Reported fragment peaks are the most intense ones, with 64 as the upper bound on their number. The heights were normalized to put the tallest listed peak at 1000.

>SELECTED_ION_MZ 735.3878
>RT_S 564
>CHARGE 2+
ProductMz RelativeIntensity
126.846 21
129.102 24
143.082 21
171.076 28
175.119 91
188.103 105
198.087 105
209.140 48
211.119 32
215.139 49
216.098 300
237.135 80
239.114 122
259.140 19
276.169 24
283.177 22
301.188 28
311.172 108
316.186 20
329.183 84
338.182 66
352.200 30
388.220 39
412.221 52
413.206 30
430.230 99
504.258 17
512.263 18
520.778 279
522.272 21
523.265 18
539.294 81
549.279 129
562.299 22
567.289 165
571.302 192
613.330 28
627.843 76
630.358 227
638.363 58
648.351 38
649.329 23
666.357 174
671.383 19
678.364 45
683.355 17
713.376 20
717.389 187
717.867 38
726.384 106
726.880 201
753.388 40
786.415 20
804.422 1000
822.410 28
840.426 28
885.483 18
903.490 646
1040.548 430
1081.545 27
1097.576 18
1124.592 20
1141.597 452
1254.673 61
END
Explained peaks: 175.119 y1, 188.103 a2, 198.087 b2-H2O, 209.140 int. HV-CO, 211.119 int. TH-CO, 215.139 int. TI, 216.098 b2, 237.135 int. HV, 239.114 int. TH, 259.140 y2-NH3, 276.169 y2, 301.188 a3, 311.172 b3-H2O, 316.186 int. TIT, 329.183 b3, 338.182 int. THV, 352.200 int. ITH, 412.221 b4-H2O, 413.206 b4-NH3, 430.230 b4, 512.263 y10-NH3 2+, 520.778 y10 2+, 539.294 a5, 549.279 b5-H2O, 562.299 y11-H2O 2+, 567.289 b5, 571.302 y11 2+, 613.330 y6-NH3, 627.843 y12 2+, 630.358 y6, 638.363 a6, 648.351 b6-H2O, 649.329 b6-NH3, 666.357 b6, 678.364 y13 2+, 717.389 y7, 726.384 parent-H2O 2+, 726.880 parent-NH3 2+, 753.388 b7, 786.415 y8-H2O, 804.422 y8, 822.410 b8-H2O, 840.426 b8, 885.483 y9-H2O, 903.490 y9, 1040.548 y10, 1141.597 y11, 1254.673 y12
Suggested sequence: NTITHVSSPGTVTR (confidence 0.99)
Mods: none
Calculated mass: 1468.7634 Da
Bonds covered: 10 of 13
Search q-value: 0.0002
Neutral mass: 1468.761 Da

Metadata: Sample details: strain: H9c2. Protein digestion was performed with trypsin. Which fragmentation method? HCD.